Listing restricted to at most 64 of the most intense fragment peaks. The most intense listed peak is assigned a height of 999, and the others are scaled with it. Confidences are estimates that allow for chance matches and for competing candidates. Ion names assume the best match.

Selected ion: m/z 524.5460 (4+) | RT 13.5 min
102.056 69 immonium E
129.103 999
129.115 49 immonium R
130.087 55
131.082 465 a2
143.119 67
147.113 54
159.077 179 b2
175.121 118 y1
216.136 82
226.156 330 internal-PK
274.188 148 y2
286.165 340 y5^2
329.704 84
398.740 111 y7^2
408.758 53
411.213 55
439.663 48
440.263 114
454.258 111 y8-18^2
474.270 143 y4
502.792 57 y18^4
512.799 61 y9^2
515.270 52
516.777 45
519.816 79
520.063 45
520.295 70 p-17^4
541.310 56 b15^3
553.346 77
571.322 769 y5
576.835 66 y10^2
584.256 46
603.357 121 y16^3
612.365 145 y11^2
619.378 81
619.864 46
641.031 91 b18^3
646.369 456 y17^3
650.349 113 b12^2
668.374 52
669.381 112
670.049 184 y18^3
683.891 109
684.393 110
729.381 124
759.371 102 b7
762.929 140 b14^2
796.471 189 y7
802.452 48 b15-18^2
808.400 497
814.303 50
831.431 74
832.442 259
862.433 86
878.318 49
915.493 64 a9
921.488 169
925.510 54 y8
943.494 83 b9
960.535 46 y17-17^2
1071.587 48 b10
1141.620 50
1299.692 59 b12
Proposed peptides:
- SAEVRESIAKVEPKPAEVR (secure, 99%)
Mass error: +5.5 ppm | Share of listed intensity explained: 57% | Cleavages seen: 13 of 18 | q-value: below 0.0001 | Source protein: Beta-defensin antibiotic antimicrobial defensin beta signal defensin bd-32 defb-32 (DEACI_2519, A0A8S0W8J0) | Species: Acididesulfobacillus acetoxydans | Residues the ladder does not order: V4-S7, P13-K14, A16-E17

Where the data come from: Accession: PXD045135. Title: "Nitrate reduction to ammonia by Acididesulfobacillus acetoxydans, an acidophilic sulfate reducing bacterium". The biological material was derived from Acididesulfobacillus acetoxydans. The sample: strain: DSM 29876; material: cells; medium: anoxic basal medium with glycerol and yeast extract; time: mid-exponential phase; treatment: sulfate as electron acceptor (20 mM sulfate). Digestion: trypsin. Spectra from Orbitrap Exploris 480, fragmentation method HCD.